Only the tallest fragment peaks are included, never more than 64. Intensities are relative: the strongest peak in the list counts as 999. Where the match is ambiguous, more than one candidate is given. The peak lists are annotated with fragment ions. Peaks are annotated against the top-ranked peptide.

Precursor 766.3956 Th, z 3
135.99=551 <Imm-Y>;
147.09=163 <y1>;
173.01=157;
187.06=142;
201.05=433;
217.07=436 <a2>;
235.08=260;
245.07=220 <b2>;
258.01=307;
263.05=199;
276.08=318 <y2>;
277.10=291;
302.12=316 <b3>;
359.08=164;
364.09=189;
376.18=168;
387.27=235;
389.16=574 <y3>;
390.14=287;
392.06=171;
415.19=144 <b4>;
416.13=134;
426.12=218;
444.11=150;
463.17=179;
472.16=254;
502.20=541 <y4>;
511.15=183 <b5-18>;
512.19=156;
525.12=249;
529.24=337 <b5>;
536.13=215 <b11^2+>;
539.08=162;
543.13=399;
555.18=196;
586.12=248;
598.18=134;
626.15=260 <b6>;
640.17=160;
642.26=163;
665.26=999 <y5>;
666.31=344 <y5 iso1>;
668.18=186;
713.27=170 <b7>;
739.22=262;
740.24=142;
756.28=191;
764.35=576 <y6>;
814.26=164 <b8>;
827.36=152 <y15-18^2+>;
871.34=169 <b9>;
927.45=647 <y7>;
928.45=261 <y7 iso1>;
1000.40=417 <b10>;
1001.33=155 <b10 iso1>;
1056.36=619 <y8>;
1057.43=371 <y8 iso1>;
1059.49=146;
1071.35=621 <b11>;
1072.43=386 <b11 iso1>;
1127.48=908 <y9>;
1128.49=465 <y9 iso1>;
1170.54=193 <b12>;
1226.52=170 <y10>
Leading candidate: MLGINPSTGEAVAEYVYLLEK (confidence 0.99)
Calculated mass: 2296.1661 Da | Share of listed intensity explained: 64% | Backbone bonds with an ion: 19 of 20 | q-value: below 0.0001 | Source protein: Hemolysin-type calcium-binding region (Tery_3467, Q10YW6) | Location: 509-529 | Species: Trichodesmium erythraeum | Observed mass: 2296.165 Da

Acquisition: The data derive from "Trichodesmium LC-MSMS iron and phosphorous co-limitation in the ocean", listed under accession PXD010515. The sample originates from Trichodesmium erythraeum IMS101. Conditions of this sample: strain: IMS101. Proteins were digested with trypsin. Tandem mass spectra were obtained on Orbitrap Fusion. Fragment masses are of low resolution, good to about 0.5 m/z.